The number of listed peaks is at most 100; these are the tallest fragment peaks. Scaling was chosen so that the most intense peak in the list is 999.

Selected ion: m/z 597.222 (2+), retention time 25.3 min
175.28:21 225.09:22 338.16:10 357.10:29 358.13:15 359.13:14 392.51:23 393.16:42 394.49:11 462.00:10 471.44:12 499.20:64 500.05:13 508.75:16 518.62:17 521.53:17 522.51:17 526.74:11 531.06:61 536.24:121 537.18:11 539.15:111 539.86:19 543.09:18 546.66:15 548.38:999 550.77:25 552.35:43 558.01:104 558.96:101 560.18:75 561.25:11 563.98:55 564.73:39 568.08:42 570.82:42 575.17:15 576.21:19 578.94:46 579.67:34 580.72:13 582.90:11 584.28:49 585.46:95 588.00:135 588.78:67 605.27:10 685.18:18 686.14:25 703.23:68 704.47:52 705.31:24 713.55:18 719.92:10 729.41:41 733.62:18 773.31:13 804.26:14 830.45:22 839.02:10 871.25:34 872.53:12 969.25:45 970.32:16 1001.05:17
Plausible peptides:
1. SHS[Phospho]VS[Phospho]PTYR, probability 90%
2. S[Phospho]HSVS[Phospho]PTYR, probability 10%
Molecular formula: C44H70N14O21P2 | Theoretical neutral mass: 1192.4315 Da | Stretches of unproven order: S1-H2, S3-V4, P6-Y8
Ion assignments under the best match: 175.28 = y1 | 225.09 = b2 | 393.16 = b4-H3PO4 | 536.24 = y4 | 537.18 = y4+i | 548.38 = parent-H3PO4^2 | 588.00 = parent-H2O^2 | 605.27 = y5-H3PO4 | 686.14 = y5-NH3 | 703.23 = y5 | 871.25 = y7-H3PO4 | 969.25 = y7 | 970.32 = y7+i

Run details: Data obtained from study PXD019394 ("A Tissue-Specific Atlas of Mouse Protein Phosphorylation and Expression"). Biological source: Mus musculus. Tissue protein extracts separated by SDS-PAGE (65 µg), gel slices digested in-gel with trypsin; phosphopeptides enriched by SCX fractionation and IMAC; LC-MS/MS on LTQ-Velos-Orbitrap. Conditions of this sample: run type: fraction series; material: testis; extract: phosphopeptides, SCX-IMAC enrichment; fraction: 6. Proteins were digested with trypsin. The fragments were produced by CID. Low-resolution MS/MS; allow 0.5 m/z on fragment masses.